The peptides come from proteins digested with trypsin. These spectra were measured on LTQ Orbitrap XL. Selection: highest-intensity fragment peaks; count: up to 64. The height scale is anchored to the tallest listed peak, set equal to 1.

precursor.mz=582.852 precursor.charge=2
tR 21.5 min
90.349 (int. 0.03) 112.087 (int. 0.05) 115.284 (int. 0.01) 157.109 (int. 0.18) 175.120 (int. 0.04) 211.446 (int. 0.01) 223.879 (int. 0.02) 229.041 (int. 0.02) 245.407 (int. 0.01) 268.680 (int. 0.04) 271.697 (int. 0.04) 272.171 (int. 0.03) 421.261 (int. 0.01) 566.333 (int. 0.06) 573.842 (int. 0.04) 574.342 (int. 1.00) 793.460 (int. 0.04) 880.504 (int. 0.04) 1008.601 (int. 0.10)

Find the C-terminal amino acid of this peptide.
Residue: arginine (R).

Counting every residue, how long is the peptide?
A total of 10 residues.

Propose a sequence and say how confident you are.
RKSPPQAKPR, 90%; else RKPSPQAKPR, 10%

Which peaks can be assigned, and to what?
112.087 [imm R-NH3], 157.109 [y1-H2O], 175.120 [y1], 272.171 [y2], 566.333 [b5], 573.842 [precursor-H2O++], 574.342 [precursor-NH3++], 793.460 [y7], 880.504 [y8], 1008.601 [y9]

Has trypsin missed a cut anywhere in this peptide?
2: after R1 and K2.

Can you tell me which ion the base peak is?
Ion: precursor-NH3++. m/z: 574.342. Corresponds to the whole peptide after loss of ammonia.